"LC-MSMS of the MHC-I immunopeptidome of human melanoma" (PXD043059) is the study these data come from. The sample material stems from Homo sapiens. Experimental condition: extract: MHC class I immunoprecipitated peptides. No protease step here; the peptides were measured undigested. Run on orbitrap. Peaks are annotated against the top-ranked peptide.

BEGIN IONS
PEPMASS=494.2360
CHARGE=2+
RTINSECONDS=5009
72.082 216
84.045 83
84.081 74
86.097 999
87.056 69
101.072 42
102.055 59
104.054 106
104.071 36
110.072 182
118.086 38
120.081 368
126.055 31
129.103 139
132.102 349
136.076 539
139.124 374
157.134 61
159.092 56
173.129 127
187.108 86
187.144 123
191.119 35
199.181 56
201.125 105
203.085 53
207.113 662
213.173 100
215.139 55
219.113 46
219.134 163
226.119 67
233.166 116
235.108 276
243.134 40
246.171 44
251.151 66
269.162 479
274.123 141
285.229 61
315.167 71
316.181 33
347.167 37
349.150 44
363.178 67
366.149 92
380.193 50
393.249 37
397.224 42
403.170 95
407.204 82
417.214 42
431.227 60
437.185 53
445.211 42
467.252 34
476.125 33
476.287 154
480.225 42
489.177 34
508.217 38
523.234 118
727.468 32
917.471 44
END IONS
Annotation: y1+ +I at 132.102; y2+ +S at 219.134; b2+ +AY at 235.108; b3+ +M at 366.149; b4+ +A at 437.185; y2-H2O+ at 201.125; y3-H2O+ at 315.167; a2+ at 207.113; internal-AF-CO at 191.119; internal-MA at 203.085; internal-AF at 219.113; internal-MAA at 274.123; internal-FNS at 349.150; imm. L/I at 86.097; imm. N at 87.056; imm. M at 104.054; imm. F at 120.081; imm. Y at 136.076
Possible identities:
- AYMAAFNSI [99%]
Calculated monoisotopic mass: 986.4532 Da; Precursor mass error: +4.3 ppm; Share of listed intensity explained: 51%; Bond coverage: 5 of 8; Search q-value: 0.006; Source protein: Sideroflexin-4 (SFXN4, Q6P4A7); Organism: Homo sapiens; Neutral mass: 986.457 Da; Residues whose order the peaks leave open: A1-Y2, A5-N7